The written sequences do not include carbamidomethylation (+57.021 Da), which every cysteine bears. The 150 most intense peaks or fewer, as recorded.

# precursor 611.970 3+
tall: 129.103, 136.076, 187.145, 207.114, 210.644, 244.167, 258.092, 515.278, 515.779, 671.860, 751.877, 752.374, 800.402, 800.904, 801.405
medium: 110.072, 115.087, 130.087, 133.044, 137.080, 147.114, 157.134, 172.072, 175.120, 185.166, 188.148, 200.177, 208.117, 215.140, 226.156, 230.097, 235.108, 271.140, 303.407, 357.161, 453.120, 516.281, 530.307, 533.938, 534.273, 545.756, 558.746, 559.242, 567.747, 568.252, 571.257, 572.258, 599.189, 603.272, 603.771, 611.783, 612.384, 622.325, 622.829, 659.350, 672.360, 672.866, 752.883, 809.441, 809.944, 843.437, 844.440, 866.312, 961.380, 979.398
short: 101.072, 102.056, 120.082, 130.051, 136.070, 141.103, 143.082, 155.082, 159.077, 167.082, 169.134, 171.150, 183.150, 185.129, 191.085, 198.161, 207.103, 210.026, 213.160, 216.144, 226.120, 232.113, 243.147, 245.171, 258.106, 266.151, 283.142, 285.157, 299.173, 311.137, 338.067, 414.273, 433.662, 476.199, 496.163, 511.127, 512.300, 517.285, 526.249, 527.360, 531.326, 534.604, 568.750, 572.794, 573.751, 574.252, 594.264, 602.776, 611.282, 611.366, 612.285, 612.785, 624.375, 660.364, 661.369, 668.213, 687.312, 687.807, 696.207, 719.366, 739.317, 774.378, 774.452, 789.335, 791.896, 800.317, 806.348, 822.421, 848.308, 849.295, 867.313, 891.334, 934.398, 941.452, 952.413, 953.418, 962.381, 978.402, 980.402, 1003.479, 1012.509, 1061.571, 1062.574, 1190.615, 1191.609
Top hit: AYPCVVDVRDEQQVR
Estimated confidence: confident, 99%
Modified residues: only the fixed ones | Molecular formula: C77H124N24O26S | Calculated monoisotopic mass: 1832.8839 Da | Matched intensity: 51% | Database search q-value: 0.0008 | Source protein: Hydroxysteroid dehydrogenase-like protein 2 (Hsdl2, Q9VB10) | Position in protein: 67-81 | Species: Drosophila melanogaster | Neutral mass: 1832.888 Da
Fragment ions:
y13++: 800.402
y8++: 515.278
y13++ M+1: 800.904
a2: 207.114
Imm-Y: 136.076
y12++: 751.877
y8++ M+1: 515.779
y12++ M+1: 752.374
y11++: 671.860
y13++ M+2: 801.405
y13+++: 533.938
y11++ M+1: 672.360
internal PCVVD: 571.257
y1: 175.120
y10++: 622.325
y13+++ M+1: 534.273
internal PCV: 357.161
y8++ M+2: 516.281
Imm-C(cam): 133.044
b2: 235.108
y11++ M+2: 672.866
y10++ M+1: 622.829
internal PCVVD M+1: 572.258
y5: 659.350
a2 M+1: 208.117
Imm-Y M+1: 137.080
y4: 530.307
Imm-Q: 101.072
y13+++ M+2: 534.604
y6: 774.378
Imm-E: 102.056
y13-NH3++: 791.896
y9++: 572.794
y4-H2O: 512.300

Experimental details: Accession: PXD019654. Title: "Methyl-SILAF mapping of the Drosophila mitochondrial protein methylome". The sample was prepared from Drosophila melanogaster. Cleavage enzyme: trypsin. The fragments were produced by HCD.